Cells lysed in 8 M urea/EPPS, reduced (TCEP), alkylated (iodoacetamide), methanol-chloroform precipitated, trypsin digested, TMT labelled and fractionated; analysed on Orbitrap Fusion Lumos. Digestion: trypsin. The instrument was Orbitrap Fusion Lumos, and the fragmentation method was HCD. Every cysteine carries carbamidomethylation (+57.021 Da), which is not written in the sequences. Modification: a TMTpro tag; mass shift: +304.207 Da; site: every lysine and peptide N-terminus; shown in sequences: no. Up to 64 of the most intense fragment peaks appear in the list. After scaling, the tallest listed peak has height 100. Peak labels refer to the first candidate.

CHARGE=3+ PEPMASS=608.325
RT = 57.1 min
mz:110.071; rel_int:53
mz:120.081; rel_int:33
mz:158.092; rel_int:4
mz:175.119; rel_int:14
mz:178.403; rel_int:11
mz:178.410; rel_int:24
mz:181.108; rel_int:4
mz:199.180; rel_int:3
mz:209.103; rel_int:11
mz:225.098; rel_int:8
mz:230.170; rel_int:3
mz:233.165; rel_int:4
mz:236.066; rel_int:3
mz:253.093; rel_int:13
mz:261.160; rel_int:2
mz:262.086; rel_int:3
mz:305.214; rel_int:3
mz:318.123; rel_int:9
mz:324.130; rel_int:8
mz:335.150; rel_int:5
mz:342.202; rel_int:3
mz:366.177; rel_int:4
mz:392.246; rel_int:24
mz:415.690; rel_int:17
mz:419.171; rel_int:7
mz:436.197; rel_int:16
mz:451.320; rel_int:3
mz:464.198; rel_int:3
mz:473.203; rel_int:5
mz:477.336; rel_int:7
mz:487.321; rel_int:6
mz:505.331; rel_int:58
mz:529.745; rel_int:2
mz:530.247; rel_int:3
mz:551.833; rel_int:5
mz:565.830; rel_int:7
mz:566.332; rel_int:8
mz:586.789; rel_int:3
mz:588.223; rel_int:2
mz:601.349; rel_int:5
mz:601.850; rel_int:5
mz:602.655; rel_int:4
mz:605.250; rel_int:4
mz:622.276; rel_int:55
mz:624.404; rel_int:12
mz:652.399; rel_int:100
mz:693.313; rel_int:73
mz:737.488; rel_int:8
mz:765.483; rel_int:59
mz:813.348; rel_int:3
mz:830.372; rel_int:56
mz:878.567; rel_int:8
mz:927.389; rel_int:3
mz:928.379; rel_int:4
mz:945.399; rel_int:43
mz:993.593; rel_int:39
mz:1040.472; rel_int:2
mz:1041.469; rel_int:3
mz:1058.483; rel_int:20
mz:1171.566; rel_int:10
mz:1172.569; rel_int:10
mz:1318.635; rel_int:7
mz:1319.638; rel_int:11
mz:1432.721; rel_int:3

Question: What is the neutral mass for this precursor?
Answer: (m/z − 1.00728) × 3 = 1821.953 Da.

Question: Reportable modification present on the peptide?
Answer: No, none to report.

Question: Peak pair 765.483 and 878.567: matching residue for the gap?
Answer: Between the peaks lies a gap of 113.084, matching leucine or isoleucine (L/I), for which the residue mass is 113.084.

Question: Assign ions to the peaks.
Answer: 110.071 immonium H, 120.081 immonium F, 158.092 y1-NH3, 175.119 y1, 181.108 internal-HA-CO, 209.103 internal-HA, 225.098 internal-DH-CO, 233.165 internal-IF-CO, 253.093 internal-DH, 261.160 internal-IF, 262.086 internal-TC, 305.214 intact tag, 318.123 y2-NH3, 324.130 internal-DHA, 335.150 y2, 342.202 internal-LID, 366.177 internal-IDH, 392.246 b1, 415.690 y6 2+, 419.171 y3-NH3, 436.197 y3, 464.198 y7-H2O 2+, 473.203 y7 2+, 477.336 a2, 487.321 b2-H2O, 505.331 b2, 529.745 y8 2+, 530.247 y8 2+ iso1, 565.830 b7 2+, 566.332 b7 2+ iso1, 601.349 b8 2+, 601.850 b8 2+ iso1, 602.655 precursor-NH3 3+, 605.250 y4-NH3, 622.276 y4, 624.404 a3, 652.399 b3, 693.313 y5, 737.488 a4, 765.483 b4, 813.348 y6-NH3, 830.372 y6, 878.567 b5, 927.389 y7-H2O, 928.379 y7-NH3, 945.399 y7, 993.593 b6, 1040.472 y8-H2O, 1058.483 y8, 1171.566 y9, 1172.569 y9 iso1, 1318.635 y10, 1319.638 y10 iso1

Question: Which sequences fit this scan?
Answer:
1. SIFLIDHAWTCR - 99%

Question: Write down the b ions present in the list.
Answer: b1, b2, b3, b4, b5, b6, b7 and b8.

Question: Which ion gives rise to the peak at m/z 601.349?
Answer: What appears at m/z 601.349 is b8 2+, namely the first 8 residues (SIFLIDHA), charge 2+.

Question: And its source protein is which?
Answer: Tubulin--tyrosine ligase-like protein 12 (TTLL12, Q14166), residues 116 to 127.